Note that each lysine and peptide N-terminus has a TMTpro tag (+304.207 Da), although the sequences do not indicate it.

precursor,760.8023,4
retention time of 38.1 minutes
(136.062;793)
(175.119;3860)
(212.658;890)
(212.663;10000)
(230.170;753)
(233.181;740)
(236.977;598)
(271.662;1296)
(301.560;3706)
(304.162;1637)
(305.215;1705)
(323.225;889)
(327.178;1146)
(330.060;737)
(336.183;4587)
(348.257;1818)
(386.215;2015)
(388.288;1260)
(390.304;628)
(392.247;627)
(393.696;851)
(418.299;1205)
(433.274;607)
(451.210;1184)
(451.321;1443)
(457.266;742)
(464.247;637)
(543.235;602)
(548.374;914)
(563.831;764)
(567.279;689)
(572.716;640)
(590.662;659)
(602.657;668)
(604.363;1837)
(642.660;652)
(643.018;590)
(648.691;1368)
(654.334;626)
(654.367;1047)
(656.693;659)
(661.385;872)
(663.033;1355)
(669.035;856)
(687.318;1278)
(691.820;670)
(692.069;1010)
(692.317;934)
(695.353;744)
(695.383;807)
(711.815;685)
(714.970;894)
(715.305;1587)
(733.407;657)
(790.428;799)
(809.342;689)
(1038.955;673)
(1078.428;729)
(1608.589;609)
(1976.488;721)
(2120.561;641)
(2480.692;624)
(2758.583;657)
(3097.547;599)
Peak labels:
y1 +R 175.119
y3 +PN 386.215
y4++ +R 271.662
y5++ +E 336.183
y6++ +D 393.696
y7++ +D 451.210
b1 +I 418.299
b3 +AD 604.363
b4 +E 733.407
b5 +G 790.428
b6++ +H 464.247
y5-NH3 654.334
y5-H2O++ 327.178
y9-H3PO4++ 543.235
a1 390.304
whole tag 305.215
Likeliest peptide: IADEGHPRNS[Phospho]NS[Phospho]DS[Phospho]DDDERPNR (prob. 85%)
PTMs: phosphorylation on S10, phosphorylation on S12 and phosphorylation on S14
Molecular formula: C104[13C]7H178N37[15N]2O55P3
Theoretical neutral mass: 3039.1719 Da
Precursor error: +2.7 ppm
Share of listed intensity explained: 31%
Bonds covered: 11 of 21
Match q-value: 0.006
Taxon: Mus musculus
Residues whose order the peaks leave open: A2-D3, P7-D15, P20-N21

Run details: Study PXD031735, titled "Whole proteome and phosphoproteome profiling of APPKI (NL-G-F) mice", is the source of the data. The origin of the sample is Mus musculus. The sample was digested using trypsin. Acquisition details: instrument Q Exactive HF, fragmentation HCD.